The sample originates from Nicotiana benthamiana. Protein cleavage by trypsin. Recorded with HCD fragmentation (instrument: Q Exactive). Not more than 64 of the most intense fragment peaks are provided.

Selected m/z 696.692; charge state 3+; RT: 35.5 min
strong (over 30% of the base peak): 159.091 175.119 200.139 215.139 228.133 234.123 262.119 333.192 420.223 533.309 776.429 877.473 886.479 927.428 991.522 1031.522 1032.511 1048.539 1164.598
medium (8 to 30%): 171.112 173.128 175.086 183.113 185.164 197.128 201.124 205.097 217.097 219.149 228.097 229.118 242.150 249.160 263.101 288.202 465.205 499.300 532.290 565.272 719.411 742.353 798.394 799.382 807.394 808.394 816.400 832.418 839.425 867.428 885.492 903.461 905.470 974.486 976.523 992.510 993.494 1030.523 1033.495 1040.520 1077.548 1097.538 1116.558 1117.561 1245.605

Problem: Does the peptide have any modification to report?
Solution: Modifications to report: none.

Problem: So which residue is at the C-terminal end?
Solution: K, that is, lysine.

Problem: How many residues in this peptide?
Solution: 19 residues in total.

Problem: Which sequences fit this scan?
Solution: NFTLHEGQLGNTGSVISWK
Confidence: 0.90

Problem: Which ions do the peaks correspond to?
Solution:
159.091 → immonium W
171.112 → int. LG
173.128 → int. IS-CO
183.113 → int. IS-H2O
197.128 → int. TL-H2O
201.124 → int. IS
215.139 → int. TL
234.123 → a2
242.150 → int. QL
262.119 → b2
333.192 → y2
420.223 → y3
533.309 → y4
719.411 → y6
742.353 → b6
776.429 → y7
798.394 → y15-NH3²⁺
799.382 → b7
877.473 → y8
905.470 → y17-NH3²⁺
927.428 → b8
974.486 → y9-NH3
991.522 → y9
1030.523 → y10-H2O
1031.522 → y10-NH3
1040.520 → b9
1048.539 → y10
1097.538 → b10

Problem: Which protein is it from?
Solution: MLP-like protein 43 (A0A5B9Y6Q5), residues 41 to 59.

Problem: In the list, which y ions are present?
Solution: y2, y3, y4, y6, y7, y8, y9 and y10.

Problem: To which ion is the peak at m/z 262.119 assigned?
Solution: The annotation at m/z 262.119 is b2, which stands for the first 2 residues (NF), charge 1+.

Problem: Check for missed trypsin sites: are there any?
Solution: Count: 0.